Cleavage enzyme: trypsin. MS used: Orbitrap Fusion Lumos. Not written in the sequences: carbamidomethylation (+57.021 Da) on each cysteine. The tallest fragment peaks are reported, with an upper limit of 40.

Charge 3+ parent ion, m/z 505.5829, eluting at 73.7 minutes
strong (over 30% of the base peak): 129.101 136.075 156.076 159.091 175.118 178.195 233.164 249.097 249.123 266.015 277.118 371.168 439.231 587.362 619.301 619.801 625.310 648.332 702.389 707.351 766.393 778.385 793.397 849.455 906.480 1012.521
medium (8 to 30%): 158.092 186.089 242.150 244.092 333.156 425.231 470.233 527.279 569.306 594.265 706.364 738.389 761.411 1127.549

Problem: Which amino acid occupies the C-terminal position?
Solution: H, histidine.

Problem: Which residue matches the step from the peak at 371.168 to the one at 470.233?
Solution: Subtraction gives 99.065, which matches the residue mass of valine (V) (99.068).

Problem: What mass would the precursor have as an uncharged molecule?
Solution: Result 1513.727 Da; calc: (m/z − 1.00728) × 3.

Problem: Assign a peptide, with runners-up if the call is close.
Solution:
1. FENAFLSHVVSQH (99%)

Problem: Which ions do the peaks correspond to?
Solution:
ion	m/z
y1	156.076
y3 2+	186.089
a2	249.123
b2	277.118
NAF internal	333.156
y3	371.168
y4	470.233
y9 2+	527.279
y5	569.306
y6	706.364
y7	793.397
y8	906.480
b10-NH3	1127.549

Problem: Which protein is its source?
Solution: ATP synthase F(1) complex subunit alpha, mitochondrial (ATP5F1A, P25705), residues 507 to 519.

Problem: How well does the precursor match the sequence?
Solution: The calculated m/z equals 505.5844; accordingly, the error equals -3.0 ppm.

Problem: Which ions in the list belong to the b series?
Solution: b2.